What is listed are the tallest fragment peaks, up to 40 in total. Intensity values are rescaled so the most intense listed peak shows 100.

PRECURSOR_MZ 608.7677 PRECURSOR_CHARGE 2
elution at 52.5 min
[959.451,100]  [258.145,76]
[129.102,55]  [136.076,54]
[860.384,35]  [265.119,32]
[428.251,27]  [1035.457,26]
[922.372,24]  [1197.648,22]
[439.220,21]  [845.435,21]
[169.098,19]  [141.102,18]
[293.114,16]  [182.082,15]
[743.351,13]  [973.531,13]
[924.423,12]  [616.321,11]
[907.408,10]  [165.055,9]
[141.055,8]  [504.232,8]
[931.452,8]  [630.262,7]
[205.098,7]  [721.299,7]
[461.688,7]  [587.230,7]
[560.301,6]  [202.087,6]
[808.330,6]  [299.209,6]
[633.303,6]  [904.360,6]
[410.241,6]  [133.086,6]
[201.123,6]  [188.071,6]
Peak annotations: 136.08 imm(Y); 265.12 a2; 1035.46 b8; 922.37 b7; 293.11 b2; 182.08 y1; 743.35 y6-H2O; 924.42 y7; 721.30 b5; 461.69 b7^2+; 808.33 b6; 633.30 y5; 904.36 b7-H2O
Ranking:
#1 YEYQHSNLY (confident)
PTMs: none
Elemental formula: C56H73N13O18
Error: +1.0 ppm
Source protein: Multivesicular body subunit 12B (MVB12B, Q9H7P6)
Measured neutral mass: 1215.521 Da
Residues whose order the peaks leave open: Y1-E2, Y3-Q4

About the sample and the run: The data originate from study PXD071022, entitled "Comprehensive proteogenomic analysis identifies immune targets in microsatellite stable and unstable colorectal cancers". The sample comes from Homo sapiens. HLA class I immunopeptidomics of primary colorectal tumours was combined with matched RNA-seq. The aim was to find tumour-associated and aberrantly expressed tumour-specific antigens, and to test whether microsatellite-stable tumours are antigen poor compared with microsatellite-unstable ones. Each tumour gave one immunoprecipitation, injected twice. Experimental condition: material: primary tumor tissue (large intestine); clinical group: colorectal adenocarcinoma; extract: HLA class I peptides (W6/32 immunoprecipitation). The peptides went into the measurement without being digested by a protease. Acquired on Orbitrap Ascend.